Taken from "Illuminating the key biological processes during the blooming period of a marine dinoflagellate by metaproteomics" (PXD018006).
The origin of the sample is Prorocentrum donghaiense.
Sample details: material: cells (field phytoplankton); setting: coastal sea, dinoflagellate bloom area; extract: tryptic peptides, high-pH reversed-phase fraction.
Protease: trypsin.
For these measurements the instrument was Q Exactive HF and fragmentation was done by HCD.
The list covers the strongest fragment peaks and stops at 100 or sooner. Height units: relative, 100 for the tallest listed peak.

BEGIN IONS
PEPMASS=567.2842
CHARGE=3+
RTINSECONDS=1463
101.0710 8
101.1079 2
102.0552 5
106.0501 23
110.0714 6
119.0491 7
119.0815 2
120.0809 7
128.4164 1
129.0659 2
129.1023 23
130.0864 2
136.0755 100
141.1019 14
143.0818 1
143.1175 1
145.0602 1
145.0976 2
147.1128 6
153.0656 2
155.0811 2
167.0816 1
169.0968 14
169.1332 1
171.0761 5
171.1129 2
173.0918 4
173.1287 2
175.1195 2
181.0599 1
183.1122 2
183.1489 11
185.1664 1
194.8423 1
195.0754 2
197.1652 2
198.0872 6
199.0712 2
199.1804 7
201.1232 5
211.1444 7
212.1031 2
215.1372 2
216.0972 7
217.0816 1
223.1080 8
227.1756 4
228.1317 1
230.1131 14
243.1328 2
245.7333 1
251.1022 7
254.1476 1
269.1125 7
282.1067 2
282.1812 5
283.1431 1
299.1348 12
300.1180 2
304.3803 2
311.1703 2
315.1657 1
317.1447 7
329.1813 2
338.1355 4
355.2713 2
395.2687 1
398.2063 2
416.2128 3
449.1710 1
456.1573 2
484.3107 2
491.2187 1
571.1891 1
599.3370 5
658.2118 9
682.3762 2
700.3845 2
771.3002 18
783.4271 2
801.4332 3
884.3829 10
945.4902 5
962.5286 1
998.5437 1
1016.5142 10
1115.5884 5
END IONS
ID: KILEDTTSGAVTQSYS
Match confidence: confident, 99%
Mods: none; Chemical formula: C72H118N18O29; Calculated monoisotopic mass: 1698.8312 Da; Precursor error: -0.3 ppm; Matched intensity: 49%; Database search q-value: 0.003; Cleavage: one end was not made by the enzyme
Annotation:
y1 106.0501
y2 269.1125
b3 355.2713
b4 484.3107
b5 599.3370
b6 700.3845
b7 801.4332
b9 945.4902
b10 1016.5142
b11 1115.5884
y2-H2O 251.1022
y3-H2O 338.1355
b3-H2O²⁺ 169.1332
b6-H2O 682.3762
b7-H2O 783.4271
a1 101.1079
int. SGA-H2O 198.0872
int. SGA 216.0972
int. GAV 228.1317
int. TQS-H2O 299.1348
int. VTQ-H2O 311.1703
int. SGAV 315.1657
int. TQS 317.1447
int. VTQ 329.1813
int. VTQS 416.2128
imm Q 101.0710
imm E 102.0552
imm Y 136.0755